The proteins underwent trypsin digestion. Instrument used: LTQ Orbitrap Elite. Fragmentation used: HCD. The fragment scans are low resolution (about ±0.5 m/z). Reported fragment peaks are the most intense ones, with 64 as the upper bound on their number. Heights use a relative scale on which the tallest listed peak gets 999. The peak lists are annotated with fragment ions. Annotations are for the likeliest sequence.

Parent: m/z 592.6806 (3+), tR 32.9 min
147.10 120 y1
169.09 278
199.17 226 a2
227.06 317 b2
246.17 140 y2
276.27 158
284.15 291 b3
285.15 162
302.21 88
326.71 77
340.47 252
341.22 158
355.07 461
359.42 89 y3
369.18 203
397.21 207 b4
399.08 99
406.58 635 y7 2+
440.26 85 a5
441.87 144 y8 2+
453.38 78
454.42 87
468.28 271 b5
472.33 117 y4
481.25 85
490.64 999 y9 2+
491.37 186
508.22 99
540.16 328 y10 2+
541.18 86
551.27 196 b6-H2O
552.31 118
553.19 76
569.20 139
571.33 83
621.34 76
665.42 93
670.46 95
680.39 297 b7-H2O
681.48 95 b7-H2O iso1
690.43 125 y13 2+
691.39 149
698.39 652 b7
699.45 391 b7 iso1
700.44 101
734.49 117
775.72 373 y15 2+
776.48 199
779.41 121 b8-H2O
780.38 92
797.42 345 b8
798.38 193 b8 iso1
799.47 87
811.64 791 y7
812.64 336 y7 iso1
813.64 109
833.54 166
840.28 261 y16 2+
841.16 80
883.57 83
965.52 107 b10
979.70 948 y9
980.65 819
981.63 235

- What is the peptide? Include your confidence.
  PEGIATEVPAPNKIIVK 0.99

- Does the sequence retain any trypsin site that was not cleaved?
  1 in total, after K13.

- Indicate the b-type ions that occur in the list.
  b2, b3, b4, b5, b7, b8 and b10.

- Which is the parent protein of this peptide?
  Large ribosomal subunit protein uL6 (rplF, B8I7Z4, Ruminiclostridium cellulolyticum), residues 119 to 135.

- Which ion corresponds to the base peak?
  At m/z 490.64 the ion is y9 2+, which denotes the last 9 residues (PAPNKIIVK), charge 2+.